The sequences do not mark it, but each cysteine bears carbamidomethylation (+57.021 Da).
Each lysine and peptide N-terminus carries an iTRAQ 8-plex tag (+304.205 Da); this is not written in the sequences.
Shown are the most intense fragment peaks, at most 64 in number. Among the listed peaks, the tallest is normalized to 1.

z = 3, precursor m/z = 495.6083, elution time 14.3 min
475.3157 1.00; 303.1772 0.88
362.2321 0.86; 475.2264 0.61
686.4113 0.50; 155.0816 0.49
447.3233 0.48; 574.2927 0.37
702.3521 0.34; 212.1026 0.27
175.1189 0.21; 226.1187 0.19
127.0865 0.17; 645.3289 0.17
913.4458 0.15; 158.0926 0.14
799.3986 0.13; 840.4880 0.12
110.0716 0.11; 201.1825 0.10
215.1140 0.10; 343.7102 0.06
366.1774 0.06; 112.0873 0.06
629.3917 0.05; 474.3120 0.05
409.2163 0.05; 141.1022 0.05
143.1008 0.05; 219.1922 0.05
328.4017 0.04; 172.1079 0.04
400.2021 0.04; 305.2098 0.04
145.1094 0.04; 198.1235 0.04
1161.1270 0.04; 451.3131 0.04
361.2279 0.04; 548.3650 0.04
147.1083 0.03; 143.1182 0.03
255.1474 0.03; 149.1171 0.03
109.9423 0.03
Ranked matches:
* GLPGGPGAVGDAGR 99%
PTMs: only the fixed ones
Monoisotopic mass: 1483.8050 Da
Mass error: -1.3 ppm
Explained intensity: 88%
Bonds covered: 11 of 13
Protein match: Collagen type I alpha 2 (COLlA2, E2IPR2)
Taxon: Ctenopharyngodon idella
Precursor neutral mass: 1483.803 Da
What each peak is: 112.0873 immonium R-NH3; 127.0865 PG-CO internal; 155.0816 PG internal; 158.0926 y1-NH3; 175.1189 y1; 212.1026 PGG internal; 215.1140 y2-NH3; 226.1187 PGA internal; 303.1772 y3; 305.2098 intact tag; 362.2321 b1; 366.1774 PGGPG internal; 400.2021 y9 2+; 447.3233 a2; 475.2264 y5; 475.3157 b2; 574.2927 y6; 629.3917 b4; 645.3289 y7; 686.4113 b5; 702.3521 y8; 799.3986 y9; 840.4880 b7; 913.4458 y11

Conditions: The protein sample was treated with trypsin for digestion. Instrument = Q Exactive.